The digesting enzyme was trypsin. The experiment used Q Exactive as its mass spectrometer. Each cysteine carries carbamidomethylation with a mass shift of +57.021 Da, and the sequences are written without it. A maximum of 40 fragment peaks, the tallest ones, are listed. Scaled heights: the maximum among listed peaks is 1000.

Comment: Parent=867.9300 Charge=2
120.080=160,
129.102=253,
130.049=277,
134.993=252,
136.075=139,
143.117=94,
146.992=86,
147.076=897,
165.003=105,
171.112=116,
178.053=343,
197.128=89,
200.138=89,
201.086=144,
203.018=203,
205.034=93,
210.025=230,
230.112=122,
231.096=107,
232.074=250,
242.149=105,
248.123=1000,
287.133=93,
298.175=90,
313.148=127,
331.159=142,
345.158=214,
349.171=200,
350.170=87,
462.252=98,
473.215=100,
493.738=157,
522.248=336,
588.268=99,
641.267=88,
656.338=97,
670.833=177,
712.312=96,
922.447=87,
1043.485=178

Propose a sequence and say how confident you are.
1. CALQNAASVAGMVLTTQ - 99%

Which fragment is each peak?
y2+ = 248.123, y1+ = 147.076, y1-NH3+ = 130.049, b2+ = 232.074, b3+ = 345.158, y3+ = 349.171, b11+ = 1043.485, y3-H2O+ = 331.159, y2-H2O+ = 230.112, VA internal = 171.112, y2-NH3+ = 231.096, LQ internal = 242.149, b4+ = 473.215, y4+ = 462.252, b7-NH3+ = 712.312, VA-CO internal = 143.117, b6-NH3+ = 641.267